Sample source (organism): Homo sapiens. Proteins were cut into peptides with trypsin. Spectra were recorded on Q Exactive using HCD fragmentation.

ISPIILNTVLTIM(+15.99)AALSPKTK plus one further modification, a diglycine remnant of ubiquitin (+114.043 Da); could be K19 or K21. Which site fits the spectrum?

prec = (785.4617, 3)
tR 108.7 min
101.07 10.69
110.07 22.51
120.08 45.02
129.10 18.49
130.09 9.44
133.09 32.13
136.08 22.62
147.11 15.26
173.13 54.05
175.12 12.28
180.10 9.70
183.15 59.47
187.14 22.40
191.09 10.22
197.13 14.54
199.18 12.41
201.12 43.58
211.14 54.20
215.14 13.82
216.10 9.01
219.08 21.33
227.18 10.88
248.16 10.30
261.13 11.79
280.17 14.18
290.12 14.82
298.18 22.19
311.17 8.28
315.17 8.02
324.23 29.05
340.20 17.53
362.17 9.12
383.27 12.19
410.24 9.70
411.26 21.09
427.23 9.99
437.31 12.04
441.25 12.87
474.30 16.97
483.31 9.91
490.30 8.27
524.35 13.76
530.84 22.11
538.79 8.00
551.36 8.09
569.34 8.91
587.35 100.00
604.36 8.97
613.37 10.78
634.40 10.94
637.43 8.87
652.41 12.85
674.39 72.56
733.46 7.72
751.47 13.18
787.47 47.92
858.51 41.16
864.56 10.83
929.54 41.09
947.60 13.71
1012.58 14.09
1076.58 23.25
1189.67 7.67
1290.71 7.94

Answer: K19 (ISPIILNTVLTIM(+15.99)AALSPK(+114.04)TK). On the basis of y1 at 147.11 and y2 at 248.16, the site that fits is K19, not K21.

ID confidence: high
Explained peaks:
147.11	y1
248.16	y2
490.30	y3
587.35	y4
674.39	y5
787.47	y6
858.51	y7
929.54	y8
1076.58	y9
538.79	y9 2+
1189.67	y10
1290.71	y11
201.12	b2
298.18	b3
411.26	b4
524.35	b5
637.43	b6
751.47	b7
129.10	y1-H2O
130.09	y1-NH3
569.34	y4-H2O
1012.58	y9-CH4SO
280.17	b3-H2O
733.46	b7-H2O
173.13	a2
383.27	a4
183.15	internal PI-CO
187.14	internal LT-CO
191.09	internal M(+15.99)A-CO
197.13	internal LT-H2O
199.18	internal II-CO
211.14	internal PI
215.14	internal LT
216.10	internal NT
219.08	internal M(+15.99)A
227.18	internal II
261.13	internal IM(+15.99)
290.12	internal M(+15.99)AA
315.17	internal NTV
324.23	internal PII
340.20	internal PK(+114.04)
362.17	internal TIM(+15.99)
427.23	internal SPK(+114.04)
437.31	internal PIIL
441.25	internal PK(+114.04)T
551.36	internal PIILN
652.41	internal PIILNT